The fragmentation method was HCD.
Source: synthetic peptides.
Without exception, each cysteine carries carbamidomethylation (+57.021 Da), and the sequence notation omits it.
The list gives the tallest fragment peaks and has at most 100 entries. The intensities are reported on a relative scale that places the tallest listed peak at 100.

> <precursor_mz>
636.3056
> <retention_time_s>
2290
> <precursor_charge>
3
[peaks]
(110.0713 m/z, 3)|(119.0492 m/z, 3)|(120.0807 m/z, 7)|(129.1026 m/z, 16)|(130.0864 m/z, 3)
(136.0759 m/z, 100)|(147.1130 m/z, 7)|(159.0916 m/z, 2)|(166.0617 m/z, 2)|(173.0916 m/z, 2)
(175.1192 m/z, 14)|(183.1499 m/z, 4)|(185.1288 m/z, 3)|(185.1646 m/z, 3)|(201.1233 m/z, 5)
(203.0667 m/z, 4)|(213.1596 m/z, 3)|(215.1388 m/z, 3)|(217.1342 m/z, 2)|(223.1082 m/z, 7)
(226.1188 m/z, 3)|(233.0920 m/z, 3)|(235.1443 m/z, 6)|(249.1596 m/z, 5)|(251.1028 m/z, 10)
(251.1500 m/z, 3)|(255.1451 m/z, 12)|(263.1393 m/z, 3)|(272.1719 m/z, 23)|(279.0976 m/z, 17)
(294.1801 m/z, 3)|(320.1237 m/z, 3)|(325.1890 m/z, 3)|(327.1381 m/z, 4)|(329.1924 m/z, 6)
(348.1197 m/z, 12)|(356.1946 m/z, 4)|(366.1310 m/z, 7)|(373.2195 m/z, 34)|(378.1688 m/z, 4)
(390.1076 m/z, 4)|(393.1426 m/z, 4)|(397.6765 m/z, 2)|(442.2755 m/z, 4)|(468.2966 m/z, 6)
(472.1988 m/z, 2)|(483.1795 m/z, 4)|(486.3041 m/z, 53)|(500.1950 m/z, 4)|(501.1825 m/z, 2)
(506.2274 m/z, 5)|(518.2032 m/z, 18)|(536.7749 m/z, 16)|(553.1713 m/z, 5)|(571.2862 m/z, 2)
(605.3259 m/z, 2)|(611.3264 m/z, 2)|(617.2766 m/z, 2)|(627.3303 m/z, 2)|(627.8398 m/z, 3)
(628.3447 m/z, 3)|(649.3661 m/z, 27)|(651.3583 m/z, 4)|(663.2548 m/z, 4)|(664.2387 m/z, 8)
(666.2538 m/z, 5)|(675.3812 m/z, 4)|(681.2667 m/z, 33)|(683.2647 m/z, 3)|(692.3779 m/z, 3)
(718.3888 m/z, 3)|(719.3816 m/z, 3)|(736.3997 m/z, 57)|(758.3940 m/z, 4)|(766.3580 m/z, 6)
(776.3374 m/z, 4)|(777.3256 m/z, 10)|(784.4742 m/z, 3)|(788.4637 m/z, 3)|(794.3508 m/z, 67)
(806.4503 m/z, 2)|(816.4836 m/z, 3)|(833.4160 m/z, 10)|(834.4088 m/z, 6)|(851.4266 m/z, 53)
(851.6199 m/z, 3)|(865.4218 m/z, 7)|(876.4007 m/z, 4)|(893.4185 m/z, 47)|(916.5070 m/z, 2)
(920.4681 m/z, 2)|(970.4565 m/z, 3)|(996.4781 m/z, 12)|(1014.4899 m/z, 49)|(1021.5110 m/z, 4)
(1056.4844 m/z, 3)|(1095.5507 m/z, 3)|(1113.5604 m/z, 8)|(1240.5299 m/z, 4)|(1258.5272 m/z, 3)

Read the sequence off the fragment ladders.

For the precursor at m/z 636.3056 in charge state 3+, the neutral mass is 1905.895 Da.

Reading from the C-terminal end, the y series starts at water plus a proton (19.018):
y1 175.1192: +156.1014 = R
y2 272.1719: +97.0527 = P
y3 373.2195: +101.0476 = T
y4 486.3041: +113.0846 = L/I
y5 649.3661: +163.0620 = Y
y6 736.3997: +87.0336 = S
y7 851.4266: +115.0269 = D
y8 1014.4899: +163.0633 = Y
y9 1113.5604: +99.0705 = V
What remains between the final y ion and the whole peptide (MH+)? 793.34 = an unassigned stretch

The b ladder begins at 1.007 (a proton) and is read from the N-terminus:
b? 518.2032: +517.1959 = an unassigned stretch
b? 681.2667: +163.0635 = Y
b? 794.3508: +113.0841 = L/I
b? 893.4185: +99.0677 = V
b? 1056.4844: +163.0659 = Y

Partial sequence: [517.1959 Da]YLVYDSYLTPR. L = Leu or Ile.

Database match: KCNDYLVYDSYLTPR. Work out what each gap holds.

- KC[Carbamidomethyl]ND: calculated 517.195, observed 517.1959
Peptide mass: 1905.893 Da (calculated).

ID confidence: secure
Annotated peaks:
136.08: imm. Y
794.35: b6
736.40: y6
486.30: y4
851.43: y7
1014.49: y8
893.42: b7
373.22: y3
681.27: b5
649.37: y5
272.17: y2
518.20: b4
279.10: internal-DY
175.12: y1
255.15: y2-NH3
996.48: y8-H2O
348.12: internal-YDS-H2O
833.42: y7-H2O
251.10: internal-SY
777.33: b6-NH3
1113.56: y9
664.24: b5-NH3
223.11: internal-SY-CO
366.13: internal-YDS
865.42: a7
766.36: a6
468.30: y4-H2O
235.14: y4-NH3^2
553.17: internal-CNDY
506.23: internal-NDYL
390.11: internal-CND
1240.53: b10-H2O
203.07: internal-DS
378.17: internal-VYD
663.25: b5-H2O
776.34: b6-H2O
500.20: b4-H2O
876.40: b7-NH3
356.19: y3-NH3
393.14: internal-NDY
1056.48: b8
263.14: internal-VY
718.39: y6-H2O
233.09: internal-SY-H2O
185.16: internal-LV-CO
325.19: y5^2
213.16: internal-LV
215.14: internal-LT
1095.55: y9-H2O
397.68: b6^2